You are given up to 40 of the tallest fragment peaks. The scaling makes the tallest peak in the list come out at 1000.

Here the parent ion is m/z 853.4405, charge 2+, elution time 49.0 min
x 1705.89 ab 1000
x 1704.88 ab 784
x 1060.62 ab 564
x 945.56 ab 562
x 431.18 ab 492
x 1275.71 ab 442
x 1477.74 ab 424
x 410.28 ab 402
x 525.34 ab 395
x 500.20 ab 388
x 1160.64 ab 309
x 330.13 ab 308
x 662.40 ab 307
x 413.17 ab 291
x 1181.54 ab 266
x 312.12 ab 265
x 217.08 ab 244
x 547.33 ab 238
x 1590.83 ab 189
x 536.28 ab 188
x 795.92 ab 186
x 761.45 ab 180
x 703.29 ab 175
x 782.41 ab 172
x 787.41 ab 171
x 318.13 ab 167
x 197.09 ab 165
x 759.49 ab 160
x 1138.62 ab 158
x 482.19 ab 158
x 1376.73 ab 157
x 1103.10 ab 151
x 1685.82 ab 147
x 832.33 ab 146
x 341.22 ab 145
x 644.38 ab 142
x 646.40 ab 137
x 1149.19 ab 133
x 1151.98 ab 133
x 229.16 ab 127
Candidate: [Acetyl]-ATDTSQGELVHPKALP 0.99
Precursor mass error: -1.1 ppm
Matched intensity: 60%
Bonds covered: 9 of 15
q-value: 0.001
Protein's organism: Homo sapiens
Order not fixed by the main ion series: A1-D3, S5-Q6, L9-V10, P12-A14
Ions assigned: 1705.89 [prec], 1060.62 [y10], 431.18 [b4], 1275.71 [y12], 1477.74 [b14], 410.28 [y4-H2O], 525.34 [y5], 500.20 [b5-H2O], 330.13 [b3], 662.40 [y6], 413.17 [b4-H2O], 1181.54 [b11], 312.12 [b3-H2O], 217.08 [int TD], 795.92 [b15^2+], 703.29 [b7], 318.13 [int TDT], 197.09 [b2-H2O], 832.33 [b8], 229.16 [y2]

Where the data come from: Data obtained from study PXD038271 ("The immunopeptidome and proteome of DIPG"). In terms of species, the sample is from Homo sapiens. Take into account that no protease digestion was applied to these peptides.